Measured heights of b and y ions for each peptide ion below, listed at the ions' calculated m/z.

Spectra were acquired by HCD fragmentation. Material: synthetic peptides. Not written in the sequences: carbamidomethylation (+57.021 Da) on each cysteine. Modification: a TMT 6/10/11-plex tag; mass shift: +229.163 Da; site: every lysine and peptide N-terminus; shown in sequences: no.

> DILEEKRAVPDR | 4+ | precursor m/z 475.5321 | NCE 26
    (175.119, 6431) <y(1)>
    (345.197, 714) <b(1)>
    (357.559, 8569) <y(7) 3+>
    (387.199, 952) <y(3)>
    (400.573, 4048) <y(8) 3+>
    (448.275, 952) <b(7) 3+>
    (458.281, 1190) <b(2)>
    (471.954, 238) <b(8) 3+>
    (504.977, 952) <b(9) 3+>
    (518.977, 1428) <y(11) 3+>
    (557.304, 714) <y(5)>
    (571.365, 238) <b(3)>
    (575.670, 10000) <b(11) 3+>
    (700.408, 714) <b(4)>
    (829.450, 1190) <b(5)>

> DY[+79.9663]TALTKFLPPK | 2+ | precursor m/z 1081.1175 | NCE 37
    (345.197, 800) <b(1)>
    (376.276, 5801) <y(1)>
    (473.328, 2500) <y(2)>
    (570.381, 10000) <y(3)>
    (588.227, 400) <b(2)>
    (594.399, 200) <y(6) 2+>
    (644.923, 300) <y(7) 2+>
    (666.354, 300) <b(7) 2+>
    (683.465, 900) <y(4)>
    (689.274, 300) <b(3)>
    (701.465, 300) <y(8) 2+>
    (739.888, 1500) <b(8) 2+>
    (760.312, 700) <b(4)>
    (796.430, 1000) <b(9) 2+>
    (830.534, 300) <y(5)>
    (844.957, 200) <b(10) 2+>
    (873.396, 700) <b(5)>
    (909.023, 200) <y(11) 2+>
    (974.443, 200) <b(6)>
    (1187.792, 200) <y(6)>
    (1331.701, 400) <b(7)>
    (1478.770, 1100) <b(8)>
    (1591.854, 1200) <b(9)>

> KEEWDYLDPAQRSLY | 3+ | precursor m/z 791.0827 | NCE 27
    (182.081, 200) <y(1)>
    (358.739, 300) <b(2) 2+>
    (417.727, 300) <y(7) 2+>
    (423.260, 800) <b(3) 2+>
    (516.300, 400) <b(4) 2+>
    (573.813, 3501) <b(5) 2+>
    (655.345, 900) <b(6) 2+>
    (711.887, 900) <b(7) 2+>
    (737.394, 400) <y(6)>
    (769.401, 10000) <b(8) 2+>
    (834.447, 5801) <y(7)>
    (853.445, 100) <b(10) 2+>
    (949.474, 400) <y(8)>
    (1062.558, 200) <y(9)>
    (1225.621, 400) <y(10)>

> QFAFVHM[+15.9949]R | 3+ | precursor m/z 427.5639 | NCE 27
    (120.081, 10000) <imm F>
    (175.119, 1000) <y(1)>
    (230.110, 3501) <y(3) 2+>
    (279.644, 2000) <y(4) 2+>
    (322.154, 1400) <y(2)>
    (353.179, 1400) <y(5) 2+>
    (358.229, 4900) <b(1)>
    (388.697, 300) <y(6) 2+>
    (459.213, 6802) <y(3)>
    (480.269, 600) <b(6) 2+>
    (505.297, 6201) <b(2)>
    (558.282, 2400) <y(4)>
    (576.334, 7700) <b(3)>
    (705.350, 1200) <y(5)>
    (723.403, 5000) <b(4)>
    (776.387, 100) <y(6)>
    (822.471, 1100) <b(5)>

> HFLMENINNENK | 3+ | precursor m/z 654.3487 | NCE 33
    (257.652, 600) <b(2) 2+>
    (314.194, 2800) <b(3) 2+>
    (367.229, 2100) <b(1)>
    (376.276, 3501) <y(1)>
    (379.715, 1801) <b(4) 2+>
    (444.236, 5200) <b(5) 2+>
    (490.319, 7900) <y(2)>
    (501.257, 10000) <b(6) 2+>
    (514.298, 4099) <b(2)>
    (557.799, 3000) <b(7) 2+>
    (614.821, 1000) <b(8) 2+>
    (619.361, 3601) <y(3)>
    (627.382, 7100) <b(3)>
    (671.842, 300) <b(9) 2+>
    (733.404, 4199) <y(4)>
    (736.364, 500) <b(10) 2+>
    (758.422, 2700) <b(4)>
    (847.447, 4700) <y(5)>
    (887.465, 2800) <b(5)>
    (1001.508, 4199) <b(6)>
    (1114.592, 800) <b(7)>
    (1228.635, 300) <b(8)>

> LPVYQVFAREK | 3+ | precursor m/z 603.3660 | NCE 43
    (331.213, 200) <y(3) 2+>
    (343.254, 9102) <b(1)>
    (366.732, 500) <y(4) 2+>
    (376.276, 3899) <y(1)>
    (489.800, 400) <y(6) 2+>
    (505.318, 2200) <y(2)>
    (539.375, 5000) <b(3)>
    (553.830, 400) <y(7) 2+>
    (635.361, 1700) <y(8) 2+>
    (652.390, 100) <b(9) 2+>
    (661.419, 300) <y(3)>
    (684.896, 700) <y(9) 2+>
    (702.439, 2100) <b(4)>
    (732.457, 400) <y(4)>
    (733.422, 10000) <y(10) 2+>
    (830.497, 1700) <b(5)>
    (879.525, 800) <y(5)>
    (929.566, 300) <b(6)>
    (978.593, 500) <y(6)>
    (1106.652, 500) <y(7)>
    (1269.715, 900) <y(8)>
    (1368.784, 200) <y(9)>
    (1465.836, 300) <y(10)>

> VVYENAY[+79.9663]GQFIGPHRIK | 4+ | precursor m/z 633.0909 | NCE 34
    (323.234, 200) <y(3) 2+>
    (329.239, 1500) <b(1)>
    (376.276, 1000) <y(1)>
    (391.764, 200) <y(4) 2+>
    (428.307, 4800) <b(2)>
    (440.290, 1600) <y(5) 2+>
    (461.280, 200) <y(10) 3+>
    (468.801, 8198) <y(6) 2+>
    (489.360, 400) <y(2)>
    (525.343, 5000) <y(7) 2+>
    (542.290, 100) <y(11) 3+>
    (565.969, 500) <y(12) 3+>
    (591.370, 4500) <b(3)>
    (598.877, 7598) <y(8) 2+>
    (662.906, 1700) <y(9) 2+>
    (691.417, 10000) <y(10) 2+>
    (720.413, 4099) <b(4)>
    (812.932, 2900) <y(11) 2+>
    (834.456, 2500) <b(5)>
    (848.450, 900) <y(12) 2+>
    (905.493, 1500) <b(6)>
    (936.594, 300) <y(6)>

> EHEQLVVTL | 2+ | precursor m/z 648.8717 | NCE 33
    (132.102, 100) <y(1)>
    (233.150, 1100) <y(2)>
    (332.218, 200) <y(3)>
    (377.190, 7202) <b(4) 2+>
    (433.732, 10000) <b(5) 2+>
    (469.769, 600) <y(8) 2+>
    (483.266, 3601) <b(6) 2+>
    (496.272, 300) <b(2)>
    (532.801, 500) <b(7) 2+>
    (583.324, 200) <b(8) 2+>
    (625.314, 600) <b(3)>
    (753.373, 800) <b(4)>
    (866.457, 1100) <b(5)>
    (965.525, 1300) <b(6)>
    (1064.594, 400) <b(7)>